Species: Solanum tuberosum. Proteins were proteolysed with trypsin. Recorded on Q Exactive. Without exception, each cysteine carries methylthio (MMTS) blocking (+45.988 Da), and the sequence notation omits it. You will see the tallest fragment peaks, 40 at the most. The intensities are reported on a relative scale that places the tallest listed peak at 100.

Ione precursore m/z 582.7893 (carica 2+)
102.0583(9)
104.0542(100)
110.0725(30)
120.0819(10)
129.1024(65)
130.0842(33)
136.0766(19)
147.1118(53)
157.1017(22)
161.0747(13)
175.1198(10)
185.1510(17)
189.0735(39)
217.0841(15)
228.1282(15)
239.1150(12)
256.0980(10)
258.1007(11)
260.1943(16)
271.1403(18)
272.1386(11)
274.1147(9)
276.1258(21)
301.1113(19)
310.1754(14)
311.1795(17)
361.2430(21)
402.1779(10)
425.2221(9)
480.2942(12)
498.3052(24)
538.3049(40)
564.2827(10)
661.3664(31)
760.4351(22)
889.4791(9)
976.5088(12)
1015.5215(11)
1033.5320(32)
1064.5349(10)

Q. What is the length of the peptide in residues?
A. Length: 10 residues.

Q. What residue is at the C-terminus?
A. Lysine, written K.

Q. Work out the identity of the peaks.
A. 147.11 -> y1 +K | 260.19 -> y2 +L | 361.24 -> y3 +T | 498.31 -> y4 +H | 661.37 -> y5 +Y | 760.44 -> y6 +V | 889.48 -> y7 +E | 976.51 -> y8 +S | 1033.53 -> y9 +G | 129.10 -> y1-H2O | 130.08 -> y1-NH3 | 480.29 -> y4-H2O | 1015.52 -> y9-H2O | 161.07 -> a2 | 239.12 -> internal HT | 402.18 -> internal YHT | 104.05 -> M immonium | 110.07 -> H immonium | 136.08 -> Y immonium

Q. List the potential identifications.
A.
1) MGSEVYHTLK (99%)

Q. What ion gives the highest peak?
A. m/z 104.0542 is labelled M immonium, which refers to the immonium ion of methionine.

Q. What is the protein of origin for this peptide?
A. phosphopyruvate hydratase (KY290_018741, A0ABQ7VH67), residues 240 to 249; it is shared, with other genes numbering 1.

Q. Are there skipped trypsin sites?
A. Count: 0.